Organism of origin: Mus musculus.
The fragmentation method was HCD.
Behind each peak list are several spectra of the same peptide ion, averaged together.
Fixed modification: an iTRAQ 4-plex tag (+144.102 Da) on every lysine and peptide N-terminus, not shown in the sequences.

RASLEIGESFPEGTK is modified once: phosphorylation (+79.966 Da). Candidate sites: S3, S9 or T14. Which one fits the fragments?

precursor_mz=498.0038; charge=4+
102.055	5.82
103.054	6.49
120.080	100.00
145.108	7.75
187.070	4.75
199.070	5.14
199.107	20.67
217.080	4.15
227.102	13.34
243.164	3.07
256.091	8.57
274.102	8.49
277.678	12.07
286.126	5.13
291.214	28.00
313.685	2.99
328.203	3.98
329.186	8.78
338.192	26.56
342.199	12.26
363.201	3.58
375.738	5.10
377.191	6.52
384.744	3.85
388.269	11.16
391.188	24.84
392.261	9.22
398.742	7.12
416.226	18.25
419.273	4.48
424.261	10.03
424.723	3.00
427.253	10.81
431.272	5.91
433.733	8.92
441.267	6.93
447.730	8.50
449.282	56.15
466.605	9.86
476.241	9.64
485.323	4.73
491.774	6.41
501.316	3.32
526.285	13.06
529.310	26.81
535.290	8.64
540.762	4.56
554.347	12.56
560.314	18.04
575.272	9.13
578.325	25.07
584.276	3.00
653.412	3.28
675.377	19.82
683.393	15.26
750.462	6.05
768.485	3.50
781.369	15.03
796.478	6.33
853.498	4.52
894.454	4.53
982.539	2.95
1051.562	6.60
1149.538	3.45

Localized to S3: RAS(ph)LEIGESFPEGTK. Fits S3, not S9: b5^2 at 391.188, b7^2 at 476.241 and b5 at 781.369. The ions y5^2 at 338.192, y3 at 449.282 and y4 at 578.325 fit S3 and not T14.

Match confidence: secure, 99%
Marked peaks: Imm-F 120.080, y3 449.282, y1 291.214, y5^2 338.192, y4 578.325, b5^2 391.188, internal PE-CO 199.107, y5 675.377, y4-H2O 560.314, b5-H3PO4 683.393, b5 781.369, internal PE 227.102, b4-H3PO4 554.347, b5-H3PO4^2 342.199, b4-H3PO4^2 277.678, b7-H3PO4^2 427.253, b7^2 476.241, y2 392.261, b9-H2O^2 575.272, y5-H2O^2 329.186, b9-H3PO4^2 535.290, internal GES-H2O 256.091, b6^2 447.730, internal GES 274.102, whole tag 145.108, b6-H3PO4^2 398.742, b3-H3PO4 441.267, b8-H3PO4^2 491.774, b6-H3PO4 796.478, y3-H2O 431.272, Imm-E 102.055, internal ES-H2O 199.070, internal GE 187.070, b8^2 540.762, b6 894.454, b7-H3PO4 853.498, internal ES 217.080, b9-H2O 1149.538, b9^2 584.276, b8-H3PO4 982.539